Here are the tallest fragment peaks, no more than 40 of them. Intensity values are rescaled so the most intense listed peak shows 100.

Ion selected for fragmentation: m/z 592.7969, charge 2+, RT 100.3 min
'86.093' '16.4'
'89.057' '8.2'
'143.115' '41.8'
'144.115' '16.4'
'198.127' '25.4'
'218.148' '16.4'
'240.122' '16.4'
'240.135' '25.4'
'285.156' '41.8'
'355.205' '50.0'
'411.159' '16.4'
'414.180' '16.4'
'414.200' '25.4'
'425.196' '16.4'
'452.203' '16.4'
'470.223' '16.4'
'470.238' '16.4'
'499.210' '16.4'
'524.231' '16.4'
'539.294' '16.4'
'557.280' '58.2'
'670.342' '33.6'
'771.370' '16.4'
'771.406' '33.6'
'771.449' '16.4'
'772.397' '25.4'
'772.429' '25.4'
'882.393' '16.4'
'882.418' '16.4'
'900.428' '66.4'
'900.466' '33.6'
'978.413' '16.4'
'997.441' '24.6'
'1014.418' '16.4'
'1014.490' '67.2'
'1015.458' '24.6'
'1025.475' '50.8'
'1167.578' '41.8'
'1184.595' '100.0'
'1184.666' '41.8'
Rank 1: (+57.02)-LNETLSDHAK
ID confidence: likely, 75%
Alternative assignments: anything else, long shot, 25%
Observed mass: 1183.579 Da
Annotation: a1 = 143.12; y2 = 218.15; b2 = 285.16; y3 = 355.21; internal-SDHA = 411.16; b3 = 414.20; y4 = 470.24; y5 = 557.28; y6 = 670.34; y7 = 771.41; y7 iso1 = 772.40; y8-H2O = 882.42; y8 = 900.43; y9-NH3 = 997.44; y9 = 1014.49; parent = 1184.60

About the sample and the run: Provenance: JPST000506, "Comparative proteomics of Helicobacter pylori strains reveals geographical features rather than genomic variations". Conditions of this sample: organism: Helicobacter pylori. For digestion, trypsin was used.